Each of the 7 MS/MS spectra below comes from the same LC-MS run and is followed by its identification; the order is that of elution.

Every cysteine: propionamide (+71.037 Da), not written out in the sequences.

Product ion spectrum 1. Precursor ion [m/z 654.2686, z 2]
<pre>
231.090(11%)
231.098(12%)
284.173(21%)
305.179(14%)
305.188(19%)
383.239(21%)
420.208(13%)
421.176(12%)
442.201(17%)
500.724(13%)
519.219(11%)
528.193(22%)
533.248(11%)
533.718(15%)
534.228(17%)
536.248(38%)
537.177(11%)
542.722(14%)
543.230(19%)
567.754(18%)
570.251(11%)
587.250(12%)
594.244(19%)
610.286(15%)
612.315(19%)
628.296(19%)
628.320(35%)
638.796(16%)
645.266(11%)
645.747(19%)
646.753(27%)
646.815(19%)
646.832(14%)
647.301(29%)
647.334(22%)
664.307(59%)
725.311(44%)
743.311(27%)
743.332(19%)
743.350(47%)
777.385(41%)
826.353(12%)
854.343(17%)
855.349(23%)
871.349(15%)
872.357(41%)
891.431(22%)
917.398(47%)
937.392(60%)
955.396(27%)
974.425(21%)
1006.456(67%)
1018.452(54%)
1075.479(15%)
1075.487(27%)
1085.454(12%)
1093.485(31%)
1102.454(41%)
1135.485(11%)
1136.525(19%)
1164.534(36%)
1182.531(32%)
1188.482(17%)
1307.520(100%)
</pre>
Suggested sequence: CDTCDMNVHK
P(correct): 0.99
Calculated monoisotopic mass: 1306.5104 Da
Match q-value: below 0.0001
Protein: Protein kinase C alpha type (PRKCA, P17252)
Precursor neutral mass: 1306.523 Da
What each peak is: y2 = 284.173, y3 = 383.239, y5 = 628.320, y6 = 743.350, y7 = 917.398, y8 = 1018.452, y8-H2O++ = 500.724, precursor-H2O++ = 645.266, precursor-NH3++ = 645.747, precursor = 1307.520

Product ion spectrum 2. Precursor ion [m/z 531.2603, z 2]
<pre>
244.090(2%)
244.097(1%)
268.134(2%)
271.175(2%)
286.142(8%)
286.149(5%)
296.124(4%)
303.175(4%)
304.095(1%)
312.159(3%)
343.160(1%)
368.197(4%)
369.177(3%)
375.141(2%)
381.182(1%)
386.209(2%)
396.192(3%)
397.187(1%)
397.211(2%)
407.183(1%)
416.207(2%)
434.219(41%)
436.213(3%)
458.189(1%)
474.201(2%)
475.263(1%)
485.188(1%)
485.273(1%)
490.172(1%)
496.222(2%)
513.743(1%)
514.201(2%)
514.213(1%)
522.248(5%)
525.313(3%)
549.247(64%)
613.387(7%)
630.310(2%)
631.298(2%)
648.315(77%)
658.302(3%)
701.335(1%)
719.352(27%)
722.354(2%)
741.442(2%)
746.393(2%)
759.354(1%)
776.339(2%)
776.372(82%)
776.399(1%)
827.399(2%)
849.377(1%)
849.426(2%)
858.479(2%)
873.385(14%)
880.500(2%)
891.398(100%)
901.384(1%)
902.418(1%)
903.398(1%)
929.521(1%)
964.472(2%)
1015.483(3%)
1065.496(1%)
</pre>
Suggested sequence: GLDGAVDMGAR
P(correct): 0.99
Calculated monoisotopic mass: 1060.4971 Da
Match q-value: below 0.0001
Protein: Aldehyde dehydrogenase family 16 member A1 (ALDH16A1, Q8IZ83)
Precursor neutral mass: 1060.506 Da
What each peak is: y3 = 303.175, y4 = 434.219, y5 = 549.247, y6 = 648.315, y7 = 719.352, y8 = 776.372, y9 = 891.398, b3 = 286.142, b4 = 343.160, y3-NH3 = 286.149, y4-H2O = 416.207, y6-H2O = 630.310, y6-NH3 = 631.298, y7-H2O = 701.335, y8-NH3 = 759.354, y9-H2O = 873.385, b3-H2O = 268.134, b5-H2O = 396.192, precursor-H2O++ = 522.248, internal-DMG = 304.095

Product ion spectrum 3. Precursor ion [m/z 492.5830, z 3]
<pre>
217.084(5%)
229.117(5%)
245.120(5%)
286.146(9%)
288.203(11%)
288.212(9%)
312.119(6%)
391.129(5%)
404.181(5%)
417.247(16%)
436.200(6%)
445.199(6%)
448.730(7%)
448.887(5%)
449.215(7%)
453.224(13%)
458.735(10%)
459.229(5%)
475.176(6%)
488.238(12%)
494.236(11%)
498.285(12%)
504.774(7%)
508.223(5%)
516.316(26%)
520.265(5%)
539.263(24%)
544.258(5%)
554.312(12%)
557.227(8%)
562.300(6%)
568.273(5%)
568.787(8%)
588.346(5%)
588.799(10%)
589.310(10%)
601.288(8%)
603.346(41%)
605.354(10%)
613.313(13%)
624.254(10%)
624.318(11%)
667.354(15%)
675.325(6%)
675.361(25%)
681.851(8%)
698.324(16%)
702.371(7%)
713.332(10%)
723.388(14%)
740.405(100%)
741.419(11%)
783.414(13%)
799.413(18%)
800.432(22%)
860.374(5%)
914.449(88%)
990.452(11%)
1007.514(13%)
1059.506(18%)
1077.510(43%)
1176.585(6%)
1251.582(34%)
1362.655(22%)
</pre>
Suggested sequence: IDAVYCHSVELR
P(correct): 0.99
Calculated monoisotopic mass: 1474.7238 Da
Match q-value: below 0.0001
Protein: Neurofibromin (NF1, P21359)
Precursor neutral mass: 1474.727 Da
What each peak is: y2 = 288.203, y3 = 417.247, y4 = 516.316, y5 = 603.346, y6 = 740.405, y7 = 914.449, y8 = 1077.510, y8++ = 539.263, y9 = 1176.585, y9++ = 588.799, y10++ = 624.318, y11 = 1362.655, b2 = 229.117, b9 = 1059.506, y6-NH3 = 723.388, y7-H2O++ = 448.730, y7-NH3++ = 449.215, internal-YCH = 475.176, internal-AVYC = 508.223

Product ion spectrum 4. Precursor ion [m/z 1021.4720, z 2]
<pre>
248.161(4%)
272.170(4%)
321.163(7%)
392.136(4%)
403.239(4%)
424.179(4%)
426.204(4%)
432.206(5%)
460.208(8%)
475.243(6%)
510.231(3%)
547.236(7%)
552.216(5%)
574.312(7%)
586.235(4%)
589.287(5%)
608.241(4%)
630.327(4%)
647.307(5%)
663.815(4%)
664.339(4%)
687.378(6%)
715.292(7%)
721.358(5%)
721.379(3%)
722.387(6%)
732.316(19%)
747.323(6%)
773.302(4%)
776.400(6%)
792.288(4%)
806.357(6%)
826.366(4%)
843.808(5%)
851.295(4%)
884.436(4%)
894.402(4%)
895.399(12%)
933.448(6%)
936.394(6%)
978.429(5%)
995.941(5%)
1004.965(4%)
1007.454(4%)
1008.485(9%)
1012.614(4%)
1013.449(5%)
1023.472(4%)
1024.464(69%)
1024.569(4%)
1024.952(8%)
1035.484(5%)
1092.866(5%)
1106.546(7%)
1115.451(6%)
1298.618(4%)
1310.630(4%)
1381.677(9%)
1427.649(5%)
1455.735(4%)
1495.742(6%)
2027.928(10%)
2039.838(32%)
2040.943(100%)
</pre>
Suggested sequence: SDASVSNAGFVIDYTENPR
P(correct): 0.90
Calculated monoisotopic mass: 2040.9389 Da
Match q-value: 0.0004
Protein: CUB and sushi domain-containing protein 2 (CSMD2, Q7Z408)
Precursor neutral mass: 2040.929 Da
What each peak is: y2 = 272.170, y7 = 894.402, y9 = 1106.546, y11 = 1310.630, y12 = 1381.677, y13 = 1495.742, b5 = 460.208, b6 = 547.236, b8 = 732.316, b10 = 936.394, b11 = 1035.484, y11-NH3++ = 647.307, b8-NH3 = 715.292, a5 = 432.206

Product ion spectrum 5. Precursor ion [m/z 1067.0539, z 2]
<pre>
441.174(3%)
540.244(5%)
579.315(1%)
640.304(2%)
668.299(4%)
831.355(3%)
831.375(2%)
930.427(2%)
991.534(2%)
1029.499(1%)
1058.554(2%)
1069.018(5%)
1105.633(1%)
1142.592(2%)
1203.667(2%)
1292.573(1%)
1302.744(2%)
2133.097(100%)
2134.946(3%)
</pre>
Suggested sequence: SHSEVQYVVLQNVATMSIK
P(correct): 0.90
Calculated monoisotopic mass: 2132.0936 Da
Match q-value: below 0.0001
Protein: AP-3 complex subunit beta-2 (AP3B2, Q13367)
Precursor neutral mass: 2132.093 Da
What each peak is: y5 = 579.315, y9 = 991.534, y11 = 1203.667, y12 = 1302.744, b4 = 441.174, b5 = 540.244, b6 = 668.299, b7 = 831.355, b8 = 930.427, b9 = 1029.499, b10 = 1142.592, a6 = 640.304, precursor-NH3++ = 1058.554, precursor = 2133.097

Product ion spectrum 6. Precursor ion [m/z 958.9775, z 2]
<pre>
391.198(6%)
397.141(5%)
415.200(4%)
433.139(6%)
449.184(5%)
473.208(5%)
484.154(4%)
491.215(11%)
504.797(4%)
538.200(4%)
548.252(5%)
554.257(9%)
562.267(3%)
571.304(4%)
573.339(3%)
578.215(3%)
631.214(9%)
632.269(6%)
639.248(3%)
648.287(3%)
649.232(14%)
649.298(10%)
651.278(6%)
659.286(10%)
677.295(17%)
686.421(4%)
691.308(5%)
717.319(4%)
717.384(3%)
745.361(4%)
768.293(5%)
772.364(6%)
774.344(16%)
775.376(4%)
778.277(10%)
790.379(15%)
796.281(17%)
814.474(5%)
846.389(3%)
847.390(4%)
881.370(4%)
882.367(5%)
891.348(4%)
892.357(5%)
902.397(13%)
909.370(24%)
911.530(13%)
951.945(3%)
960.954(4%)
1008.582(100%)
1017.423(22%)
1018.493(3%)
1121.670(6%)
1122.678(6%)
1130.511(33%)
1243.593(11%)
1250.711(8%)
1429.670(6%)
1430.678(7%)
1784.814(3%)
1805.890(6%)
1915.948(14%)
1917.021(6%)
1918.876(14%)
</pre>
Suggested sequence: EECSFELPPGALDGLLR
P(correct): 0.99
Calculated monoisotopic mass: 1915.9350 Da
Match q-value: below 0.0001
Protein: Rab11 family-interacting protein 5 (RAB11FIP5, Q9BXF6)
Precursor neutral mass: 1915.940 Da
What each peak is: y5 = 573.339, y6 = 686.421, y8 = 814.474, y9 = 911.530, y10 = 1008.582, y10++ = 504.797, y11 = 1121.670, y12 = 1250.711, b3 = 433.139, b6 = 796.281, b7 = 909.370, b5-H2O = 649.232, b6-H2O = 778.277, b7-H2O = 891.348, a6 = 768.293, a7 = 881.370, internal-ECSF = 538.200, y11 M+1 = 1122.678

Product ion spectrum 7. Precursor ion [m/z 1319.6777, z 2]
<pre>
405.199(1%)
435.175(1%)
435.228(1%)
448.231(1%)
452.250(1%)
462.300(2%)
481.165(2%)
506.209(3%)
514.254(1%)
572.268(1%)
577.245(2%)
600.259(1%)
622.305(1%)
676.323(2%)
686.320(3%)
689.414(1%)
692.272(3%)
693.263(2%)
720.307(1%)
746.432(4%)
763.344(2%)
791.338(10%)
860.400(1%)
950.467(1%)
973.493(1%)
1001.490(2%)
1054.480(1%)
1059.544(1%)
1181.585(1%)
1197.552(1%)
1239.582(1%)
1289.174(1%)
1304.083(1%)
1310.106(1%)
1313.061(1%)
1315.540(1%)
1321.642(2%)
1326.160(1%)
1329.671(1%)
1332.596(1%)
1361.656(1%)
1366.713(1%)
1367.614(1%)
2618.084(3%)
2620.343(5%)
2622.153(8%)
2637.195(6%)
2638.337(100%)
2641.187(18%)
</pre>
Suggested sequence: M(ox)CLAADVPLIESGTAGYLGQVTTIK
P(correct): 0.90
Calculated monoisotopic mass: 2637.3394 Da
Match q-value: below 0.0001
Protein: SUMO-activating enzyme subunit 2 (UBA2, Q9UBT2)
Precursor neutral mass: 2637.341 Da
What each peak is: y4 = 462.300, y6 = 689.414, y7 = 746.432, b3 = 435.175, b4 = 506.209, b5 = 577.245, b6 = 692.272, b7 = 791.338, b9 = 1001.490, a7 = 763.344, precursor = 2638.337

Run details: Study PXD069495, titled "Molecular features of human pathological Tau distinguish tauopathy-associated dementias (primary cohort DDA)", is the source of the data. The sample comes from Homo sapiens. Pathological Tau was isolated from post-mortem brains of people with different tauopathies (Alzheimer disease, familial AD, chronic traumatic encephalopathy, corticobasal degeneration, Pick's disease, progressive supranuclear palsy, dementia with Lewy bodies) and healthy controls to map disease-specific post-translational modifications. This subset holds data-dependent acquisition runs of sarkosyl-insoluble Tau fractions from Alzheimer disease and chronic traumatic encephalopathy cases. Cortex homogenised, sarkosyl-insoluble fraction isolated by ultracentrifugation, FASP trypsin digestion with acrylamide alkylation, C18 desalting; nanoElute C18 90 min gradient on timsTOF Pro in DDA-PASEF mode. Protease: trypsin. Analysis was carried out on timsTOF Pro.